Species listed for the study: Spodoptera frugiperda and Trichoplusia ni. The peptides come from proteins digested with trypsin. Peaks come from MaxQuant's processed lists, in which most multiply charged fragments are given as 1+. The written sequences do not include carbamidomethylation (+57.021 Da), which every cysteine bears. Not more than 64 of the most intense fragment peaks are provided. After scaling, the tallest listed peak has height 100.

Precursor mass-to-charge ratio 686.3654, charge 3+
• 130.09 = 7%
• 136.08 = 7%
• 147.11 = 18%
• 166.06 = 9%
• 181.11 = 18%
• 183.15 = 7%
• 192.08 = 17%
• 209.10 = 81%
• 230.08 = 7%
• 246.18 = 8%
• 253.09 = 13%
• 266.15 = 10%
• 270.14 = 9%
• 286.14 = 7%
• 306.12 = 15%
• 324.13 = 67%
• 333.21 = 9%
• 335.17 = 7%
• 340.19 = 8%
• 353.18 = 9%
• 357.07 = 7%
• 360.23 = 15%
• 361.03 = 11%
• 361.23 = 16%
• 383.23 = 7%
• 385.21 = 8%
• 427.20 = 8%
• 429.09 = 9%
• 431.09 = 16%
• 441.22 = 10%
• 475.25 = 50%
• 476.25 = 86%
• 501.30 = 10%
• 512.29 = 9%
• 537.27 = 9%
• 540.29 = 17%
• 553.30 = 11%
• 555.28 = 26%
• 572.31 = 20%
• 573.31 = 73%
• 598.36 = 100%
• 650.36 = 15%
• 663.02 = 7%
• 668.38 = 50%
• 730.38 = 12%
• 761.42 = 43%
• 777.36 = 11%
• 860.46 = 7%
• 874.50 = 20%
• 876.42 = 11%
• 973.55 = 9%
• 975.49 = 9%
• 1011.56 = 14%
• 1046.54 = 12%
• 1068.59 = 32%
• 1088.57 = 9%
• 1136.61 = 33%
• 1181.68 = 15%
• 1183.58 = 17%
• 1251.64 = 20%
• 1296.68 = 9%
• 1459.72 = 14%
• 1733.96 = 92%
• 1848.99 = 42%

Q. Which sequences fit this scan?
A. AHDPLENVLGHLYPPASVK
Match confidence: very high

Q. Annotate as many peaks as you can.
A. 598.36 is y6, 1733.96 is y16, 209.10 is b2, 324.13 is b3, 761.42 is y7, 1848.99 is y17, 1068.59 is y10, 874.50 is y8, 147.11 is y1, 181.11 is a2, 1183.58 is b11, 306.12 is b3-H2O, 1181.68 is y11, 1011.56 is y9, 1459.72 is b13, 253.09 is int HD, 1046.54 is b10, 730.38 is b13++, 777.36 is b7, 876.42 is b8, 553.30 is int PLENV, 501.30 is y5, 266.15 is int PPA, 1296.68 is b12, 353.18 is int PPAS, 333.21 is y3, 246.18 is y2, 340.19 is int PLE, 130.09 is y1-NH3, 136.08 is Imm-Y